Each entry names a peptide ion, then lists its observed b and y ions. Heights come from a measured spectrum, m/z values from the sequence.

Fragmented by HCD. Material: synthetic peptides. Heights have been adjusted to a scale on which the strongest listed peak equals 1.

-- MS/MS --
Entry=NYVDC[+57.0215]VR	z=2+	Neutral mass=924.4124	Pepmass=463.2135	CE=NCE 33
# m/z | Relative intensity | Annotation
175.119 | 0.19 | y(1)
274.187 | 0.07 | y(2)
278.114 | 0.10 | b(2)
324.660 | 0.01 | y(5)^2+
377.182 | 0.05 | b(3)
434.218 | 0.41 | y(3)
549.245 | 0.85 | y(4)
648.313 | 1.00 | y(5)
811.377 | 0.08 | y(6)

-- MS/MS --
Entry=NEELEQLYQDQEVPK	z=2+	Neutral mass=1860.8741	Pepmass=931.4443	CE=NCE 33
# m/z | Relative intensity | Annotation
147.113 | 0.41 | y(1)
244.093 | 1.00 | b(2)
244.166 | 0.89 | y(2)
343.234 | 0.09 | y(3)
373.135 | 0.94 | b(3)
486.219 | 0.19 | b(4)
600.335 | 0.05 | y(5)
615.262 | 0.08 | b(5)
715.362 | 0.09 | y(6)
843.421 | 0.12 | y(7)
856.405 | 0.07 | b(7)
1006.484 | 0.24 | y(8)
1119.568 | 0.11 | y(9)
1376.669 | 0.05 | y(11)

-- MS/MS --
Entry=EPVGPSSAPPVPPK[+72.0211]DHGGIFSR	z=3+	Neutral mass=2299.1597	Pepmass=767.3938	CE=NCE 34
# m/z | Relative intensity | Annotation
175.119 | 0.16 | y(1)
227.103 | 0.04 | b(2)
387.206 | 0.04 | y(7)^2+
544.778 | 0.02 | y(9)^2+
593.304 | 0.17 | y(10)^2+
636.346 | 0.06 | y(6)
641.831 | 1.00 | y(11)^2+
725.346 | 0.22 | b(8)
773.405 | 0.24 | y(7)
788.418 | 0.56 | y(14)^2+
823.936 | 0.03 | y(15)^2+
888.432 | 0.07 | y(8)
946.481 | 0.03 | b(19)^2+
1018.520 | 0.08 | b(11)
1088.548 | 0.02 | y(9)
1185.601 | 0.19 | y(10)
1282.654 | 0.49 | y(11)
1381.722 | 0.03 | y(12)
1478.775 | 0.08 | y(13)
1575.828 | 0.06 | y(14)